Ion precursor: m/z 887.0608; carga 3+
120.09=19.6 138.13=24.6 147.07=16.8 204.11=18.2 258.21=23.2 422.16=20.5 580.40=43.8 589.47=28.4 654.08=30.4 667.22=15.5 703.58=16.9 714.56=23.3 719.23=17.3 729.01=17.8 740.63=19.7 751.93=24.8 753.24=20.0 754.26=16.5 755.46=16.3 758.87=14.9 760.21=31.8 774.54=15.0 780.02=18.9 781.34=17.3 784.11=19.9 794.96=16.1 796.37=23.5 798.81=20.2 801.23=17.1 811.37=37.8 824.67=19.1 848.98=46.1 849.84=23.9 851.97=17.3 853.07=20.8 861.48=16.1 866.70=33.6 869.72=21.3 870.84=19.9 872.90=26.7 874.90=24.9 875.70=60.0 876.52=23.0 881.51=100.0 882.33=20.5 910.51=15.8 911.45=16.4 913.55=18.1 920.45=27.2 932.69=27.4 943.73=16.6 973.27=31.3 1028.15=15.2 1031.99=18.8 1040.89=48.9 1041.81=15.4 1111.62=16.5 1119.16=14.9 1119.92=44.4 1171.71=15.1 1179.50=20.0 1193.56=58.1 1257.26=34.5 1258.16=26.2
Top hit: DGEDQTQDTELVETRPAGDGTFQK and a sodium ion in place of a proton (+21.982 Da), position not fixed by the fragments - 90%
Labelled peaks: 881.51: prec-H2O+++, 1040.89: b19++, 848.98: y23+++, 1119.92: b21++, 580.40: y5, 1257.26: b23++, 760.21: y14++, 654.08: y12++, 589.47: y11++, 932.69: y17++, 920.45: y9, 874.90: y16++, 138.13: y2++, 796.37: b7, 258.21: y2-NH3, 422.16: y3, 1179.50: y21++, 120.09: imm. F, 824.67: y15++, 703.58: y13++, 147.07: y1, 911.45: b8, 861.48: b15-H2O++

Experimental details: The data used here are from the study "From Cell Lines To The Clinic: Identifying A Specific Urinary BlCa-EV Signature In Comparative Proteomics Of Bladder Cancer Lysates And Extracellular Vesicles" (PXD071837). Derived from Homo sapiens. The sample was digested using trypsin. Instrument: Orbitrap Eclipse, HCD. The fragment scans are low resolution (about ±0.5 m/z).